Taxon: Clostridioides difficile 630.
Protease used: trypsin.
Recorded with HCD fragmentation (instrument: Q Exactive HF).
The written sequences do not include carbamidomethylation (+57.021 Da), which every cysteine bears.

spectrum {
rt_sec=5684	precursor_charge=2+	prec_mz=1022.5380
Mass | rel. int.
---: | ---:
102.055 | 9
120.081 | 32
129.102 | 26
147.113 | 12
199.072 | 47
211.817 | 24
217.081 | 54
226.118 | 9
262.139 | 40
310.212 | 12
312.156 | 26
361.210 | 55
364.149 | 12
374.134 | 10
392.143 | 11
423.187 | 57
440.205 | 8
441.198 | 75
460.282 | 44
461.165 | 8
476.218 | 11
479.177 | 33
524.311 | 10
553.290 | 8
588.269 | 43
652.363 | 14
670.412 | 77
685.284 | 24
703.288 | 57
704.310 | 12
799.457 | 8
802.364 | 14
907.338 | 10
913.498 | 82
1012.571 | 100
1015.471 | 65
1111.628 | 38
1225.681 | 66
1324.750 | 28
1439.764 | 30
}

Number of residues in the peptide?
Residues: 18.

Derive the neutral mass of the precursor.
Multiplying (m/z − 1.00728) by 2 gives a neutral mass of 2043.061 Da.

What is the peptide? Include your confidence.
* QLSEFDVNVVNEPIVVDK: 0.99

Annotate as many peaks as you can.
- 102.06: imm. E
- 120.08: imm. F
- 129.10: y1-H2O
- 147.11: y1
- 199.07: int. SE-H2O
- 217.08: int. SE
- 262.14: y2
- 310.21: int. PIV
- 312.16: b3-NH3
- 361.21: y3
- 364.15: int. SEF
- 374.13: int. EFD-H2O
- 392.14: int. EFD
- 441.20: b4-NH3
- 460.28: y4
- 476.22: int. FDVN
- 479.18: int. SEFD
- 524.31: int. PIVVD
- 588.27: b5-NH3
- 670.41: y6
- 703.29: b6-NH3
- 799.46: y7
- 802.36: b7-NH3
- 913.50: y8
- 1012.57: y9
- 1015.47: b9-NH3
- 1111.63: y10
- 1225.68: y11
- 1324.75: y12
- 1439.76: y13

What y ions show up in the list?
y1, y2, y3, y4, y6, y7, y8, y9, y10, y11, y12 and y13.

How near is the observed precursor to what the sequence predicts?
The theoretical m/z is 1022.5335, which gives an error of +4.4 ppm.

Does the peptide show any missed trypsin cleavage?
None.

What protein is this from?
Protease/amidase (CD630_33570, Q180K2), residues 138 to 155.